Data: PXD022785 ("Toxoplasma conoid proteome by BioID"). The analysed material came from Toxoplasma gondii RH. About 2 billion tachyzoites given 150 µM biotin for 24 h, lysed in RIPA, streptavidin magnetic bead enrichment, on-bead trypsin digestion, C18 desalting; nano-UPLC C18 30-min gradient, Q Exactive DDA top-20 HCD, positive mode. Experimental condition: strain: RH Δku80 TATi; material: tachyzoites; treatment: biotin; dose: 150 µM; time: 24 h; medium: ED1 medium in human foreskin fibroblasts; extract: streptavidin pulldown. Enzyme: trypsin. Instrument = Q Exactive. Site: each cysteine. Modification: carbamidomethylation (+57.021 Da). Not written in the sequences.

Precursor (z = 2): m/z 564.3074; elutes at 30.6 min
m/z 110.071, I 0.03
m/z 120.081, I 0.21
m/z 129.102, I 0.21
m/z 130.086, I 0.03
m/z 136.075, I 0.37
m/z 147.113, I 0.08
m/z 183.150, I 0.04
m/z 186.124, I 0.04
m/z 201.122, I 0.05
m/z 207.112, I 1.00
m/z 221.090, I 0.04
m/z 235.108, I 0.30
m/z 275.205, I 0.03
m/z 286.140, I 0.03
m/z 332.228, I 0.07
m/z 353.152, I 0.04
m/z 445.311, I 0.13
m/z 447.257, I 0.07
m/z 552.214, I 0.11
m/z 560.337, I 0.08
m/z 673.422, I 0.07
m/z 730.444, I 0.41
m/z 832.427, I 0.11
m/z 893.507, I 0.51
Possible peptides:
  SFYGLDLGKK (99%)
Molecular formula: C53H82N12O15; Calculated monoisotopic mass: 1126.6023 Da; Precursor mass error: -1.8 ppm; Bond coverage: 8 of 9; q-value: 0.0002; Protein: 40S ribosomal protein S8 (BN1205_006420, B6KGK3); Position in protein: 115-124; Protein's organism: Toxoplasma gondii; Stretches of unproven order: S1-F2
Interpreted peaks:
| m/z | ion |
|---|---|
| 120.081 | F immonium |
| 129.102 | y(1)-H2O |
| 130.086 | y(1)-NH3 |
| 136.075 | Y immonium |
| 147.113 | y(1) |
| 186.124 | GK internal |
| 207.112 | a(2) |
| 221.090 | YG internal |
| 235.108 | b(2) |
| 275.205 | y(2) |
| 286.140 | GLD internal |
| 332.228 | y(3) |
| 445.311 | y(4) |
| 447.257 | y(8)++ |
| 560.337 | y(5) |
| 673.422 | y(6) |
| 730.444 | y(7) |
| 893.507 | y(8) |